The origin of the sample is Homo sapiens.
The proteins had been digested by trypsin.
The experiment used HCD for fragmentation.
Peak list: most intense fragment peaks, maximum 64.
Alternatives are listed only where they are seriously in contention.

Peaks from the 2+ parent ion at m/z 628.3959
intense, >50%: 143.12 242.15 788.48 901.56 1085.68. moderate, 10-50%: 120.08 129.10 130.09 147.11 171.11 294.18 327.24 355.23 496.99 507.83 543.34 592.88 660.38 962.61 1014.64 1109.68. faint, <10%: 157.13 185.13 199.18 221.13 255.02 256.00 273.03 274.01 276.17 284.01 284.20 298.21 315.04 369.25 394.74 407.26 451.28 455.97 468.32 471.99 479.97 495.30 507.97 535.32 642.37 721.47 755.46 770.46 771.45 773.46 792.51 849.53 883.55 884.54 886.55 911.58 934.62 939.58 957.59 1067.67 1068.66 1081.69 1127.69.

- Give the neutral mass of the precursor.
  1254.777 Da, from (m/z − 1.00728) × 2.

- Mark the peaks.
  y1 (147.11), y2 (294.18), y3 (407.26), y5 (535.32), y7 (788.48), y7²⁺ (394.74), y8 (901.56), y8²⁺ (451.28), y9 (1014.64), y9²⁺ (507.83), y10 (1085.68), y10²⁺ (543.34), y11²⁺ (592.88), b2 (171.11), b3 (242.15), b4 (355.23), b5 (468.32), b7 (721.47), b9 (849.53), b10 (962.61), b11 (1109.68), y1-H2O (129.10), y1-NH3 (130.09), y2-H2O (276.17), y7-NH3 (771.45), y8-NH3 (884.54), y10-NH3 (1068.66), a2 (143.12), a4 (327.24), a10 (934.62), a11 (1081.69), AI-CO internal (157.13), AI internal (185.13), VAI internal (284.20), AII internal (298.21), PRGAL internal (495.30), PRGALF internal (642.37), immonium F (120.08)

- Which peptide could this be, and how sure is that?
  AVAIIPRGALFK
Match confidence: 0.99
Also possible: none

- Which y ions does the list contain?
  y1, y2, y3, y5, y7, y8, y9, y10 and y11.

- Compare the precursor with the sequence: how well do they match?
  Computed m/z 628.3979, giving -3.2 ppm error.

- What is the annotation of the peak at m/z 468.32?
  m/z 468.32 is labelled b5, which refers to the first 5 residues (AVAII), charge 1+.